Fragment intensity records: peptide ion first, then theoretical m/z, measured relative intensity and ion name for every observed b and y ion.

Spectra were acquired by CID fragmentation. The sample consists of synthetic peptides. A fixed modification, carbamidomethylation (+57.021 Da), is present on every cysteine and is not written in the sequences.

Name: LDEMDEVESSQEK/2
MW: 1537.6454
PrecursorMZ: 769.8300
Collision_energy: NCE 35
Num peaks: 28
229.118 48 b2
276.155 36 y2
354.164 4 y6^2
358.161 189 b3
404.214 67 y3
468.219 3 y8^2
489.201 111 b4
491.246 289 y4
525.733 24 y9^2
578.278 683 y5
591.253 9 y10^2
604.228 223 b5
655.774 223 y11^2
707.321 999 y6
713.288 52 y12^2
733.271 202 b6
806.389 524 y7
832.339 402 b7
935.432 358 y8
961.382 312 b8
1048.414 126 b9
1050.459 585 y9
1135.446 58 b10
1181.499 213 y10
1263.505 57 b11
1310.542 111 y11
1392.547 83 b12
1425.569 18 y12

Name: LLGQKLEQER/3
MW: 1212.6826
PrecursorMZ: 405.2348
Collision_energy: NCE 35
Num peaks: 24
175.119 2 y1
216.614 1 y3^2
227.175 91 b2
270.679 1 b5^2
281.135 1 y4^2
284.197 6 b3
304.162 1 y2
327.221 1 b6^2
337.677 4 y5^2
391.742 4 b7^2
412.255 1 b4
432.220 6 y3
455.771 1 b8^2
465.754 5 y7^2
494.265 999 y8^2
520.293 2 b9^2
540.350 1 b5
550.807 124 y9^2
561.263 3 y4
653.434 1 b6
674.347 5 y5
782.477 1 b7
802.442 1 y6
987.522 1 y8

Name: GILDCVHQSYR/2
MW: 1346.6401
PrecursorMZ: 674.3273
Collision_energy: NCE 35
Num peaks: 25
284.197 36 b3
338.182 73 y2
345.670 27 y5^2
395.204 7 y6^2
398.195 7 b7^2
399.224 35 b4
425.214 323 y3
462.224 2 b8^2
475.219 277 y7^2
532.733 434 y8^2
553.273 522 y4
559.254 42 b5
587.271 2 b10^2
589.275 999 y9^2
645.817 40 y10^2
658.323 108 b6
690.332 848 y5
789.400 241 y6
795.382 379 b7
923.440 263 b8
949.431 279 y7
1010.472 69 b9
1064.458 336 y8
1173.536 74 b10
1177.542 110 y9

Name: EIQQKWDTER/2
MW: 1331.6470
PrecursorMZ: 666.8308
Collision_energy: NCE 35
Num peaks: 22
243.134 12 b2
304.162 22 y2
371.193 40 b3
405.209 541 y3
407.216 3 b6^2
481.738 72 y7^2
499.251 73 b4
515.254 5 b8^2
520.236 379 y4
545.767 188 y8^2
579.775 4 b9^2
602.309 474 y9^2
627.346 71 b5
706.315 999 y5
813.425 92 b6
834.410 454 y6
928.452 298 b7
962.469 313 y7
1029.500 16 b8
1090.528 139 y8
1158.543 63 b9
1203.612 1 y9

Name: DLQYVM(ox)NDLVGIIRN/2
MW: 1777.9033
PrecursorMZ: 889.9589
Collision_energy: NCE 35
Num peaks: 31
289.162 125 y2
357.177 60 b3
402.246 416 y3
507.291 1 y9^2
515.330 85 y4
520.240 104 b4
572.352 999 y5
580.808 2 y10^2
619.309 132 b5
630.342 4 y11^2
671.420 273 y6
711.874 38 y12^2
766.344 143 b6
775.903 227 y13^2
784.504 105 y7
823.932 388 b14^2
832.445 19 y14^2
880.387 13 b7
899.531 90 y8
995.414 64 b8
1013.574 171 y9
1108.498 179 b9
1160.609 405 y10
1207.566 640 b10
1259.678 192 y11
1264.588 82 b11
1377.672 515 b12
1422.741 172 y12
1490.756 272 b13
1550.800 3 y13
1646.857 1 b14

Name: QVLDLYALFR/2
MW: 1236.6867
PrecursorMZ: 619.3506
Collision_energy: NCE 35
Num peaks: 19
175.119 30 y1
228.134 189 b2
322.187 386 y2
341.218 134 b3
435.271 281 y3
449.245 118 y7^2
456.245 177 b4
506.309 999 y4
555.321 292 y9^2
569.329 296 b5
669.372 813 y5
732.393 77 b6
782.456 333 y6
803.430 66 b7
897.483 293 y7
916.514 72 b8
1010.567 504 y8
1063.582 134 b9
1109.635 90 y9

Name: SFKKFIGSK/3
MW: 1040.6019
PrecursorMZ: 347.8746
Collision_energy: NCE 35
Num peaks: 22
117.576 1 y2^2
146.087 3 y3^2
147.113 63 y1
182.105 1 b3^2
202.629 1 y4^2
234.145 36 y2
235.108 104 b2
246.152 26 b4^2
291.166 525 y3
340.211 19 y6^2
376.229 163 b6^2
404.250 999 y4
404.258 999 y7^2
404.739 999 b7^2
448.255 68 b8^2
477.792 127 y8^2
491.298 78 b4
551.319 99 y5
638.366 35 b5
679.414 71 y6
751.450 4 b6
808.472 1 b7

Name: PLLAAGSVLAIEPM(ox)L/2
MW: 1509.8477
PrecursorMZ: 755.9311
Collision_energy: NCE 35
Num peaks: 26
211.144 1 b2
279.137 79 y2
324.228 9 b3
376.190 205 y3
395.265 7 b4
466.302 7 b5
505.233 444 y4
523.324 8 b6
610.356 14 b7
618.317 49 y5
689.354 167 y6
709.424 37 b8
802.438 48 y7
822.508 99 b9
893.545 87 b10
901.506 12 y8
988.538 72 y9
1006.630 999 b11
1045.560 8 y10
1116.597 12 y11
1135.672 254 b12
1187.634 23 y12
1232.725 4 b13
1300.718 1 y13
1379.760 3 b14
1413.802 1 y14

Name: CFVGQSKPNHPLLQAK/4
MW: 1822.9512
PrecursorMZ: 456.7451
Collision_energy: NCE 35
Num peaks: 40
147.113 7 y1
218.150 17 y2
230.150 4 y4^2
269.501 1 y7^3
308.106 77 b2
335.218 811 y6^2
339.866 12 y9^3
346.208 10 y3
382.565 11 y10^3
385.850 48 b10^3
404.195 28 b7^2
407.175 76 b3
459.293 33 y4
464.196 7 b4
473.269 397 y13^3
493.591 17 b13^3
506.291 999 y14^3
509.296 190 y9^2
509.742 190 b9^2
536.277 38 b14^3
555.314 205 y15^3
559.956 23 b15^3
572.377 50 y5
573.343 31 y10^2
578.272 194 b10^2
592.255 22 b5
616.859 54 y11^2
669.429 102 y6
679.287 11 b6
680.888 5 y12^2
683.340 7 b12^2
709.399 38 y13^2
739.882 9 b13^2
803.912 10 b14^2
806.488 5 y7
807.382 1 b7
832.468 1 y15^2
1017.584 6 y9
1018.477 2 b9
1155.536 1 b10

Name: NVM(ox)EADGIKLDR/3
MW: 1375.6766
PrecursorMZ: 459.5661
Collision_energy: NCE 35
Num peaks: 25
175.119 23 y1
202.119 5 y3^2
214.119 110 b2
266.166 11 y4^2
290.146 10 y2
351.219 120 y6^2
361.154 27 b3
403.230 65 y3
408.732 15 y7^2
444.251 50 y8^2
487.734 18 b9^2
490.197 7 b4
508.772 180 y9^2
531.325 10 y4
544.276 23 b10^2
561.234 12 b5
582.290 999 y10^2
601.790 92 b11^2
631.824 169 y11^2
644.409 9 y5
676.261 35 b6
701.430 11 y6
733.282 10 b7
846.366 2 b8
887.495 2 y8

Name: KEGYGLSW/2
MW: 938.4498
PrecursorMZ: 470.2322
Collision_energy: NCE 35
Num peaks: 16
205.097 619 y1
258.145 34 b2
268.129 3 b5^2
292.129 756 y2
315.166 23 b3
324.671 16 b6^2
368.187 27 b7^2
405.213 45 y3
462.235 94 y4
478.230 59 b4
535.251 30 b5
625.298 26 y5
648.335 839 b6
682.320 71 y6
735.367 999 b7
811.362 9 y7

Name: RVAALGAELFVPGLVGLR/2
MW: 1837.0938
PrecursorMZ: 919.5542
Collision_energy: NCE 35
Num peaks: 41
327.214 18 b3
345.224 36 y3
398.251 69 b4
441.264 41 b9^2
444.293 45 y4
479.298 15 y9^2
511.335 97 b5
557.377 30 y5
564.332 15 b11^2
568.357 90 b6
600.361 4 y11^2
614.398 41 y6
639.394 106 b7
641.369 96 b13^2
664.390 19 y13^2
697.911 45 b14^2
711.451 474 y7
747.446 125 b15^2
756.451 48 y15^2
768.436 663 b8
810.520 166 y8
832.498 59 b17^2
841.504 30 y17^2
881.520 337 b9
957.588 618 y9
1028.589 316 b10
1070.672 799 y10
1127.657 999 b11
1199.715 176 y11
1224.710 66 b12
1270.752 188 y12
1281.731 95 b13
1327.773 417 y13
1394.815 119 b14
1440.857 89 y14
1493.884 123 b15
1511.894 77 y15
1550.905 59 b16
1582.932 174 y16
1663.989 357 b17
1682.000 291 y17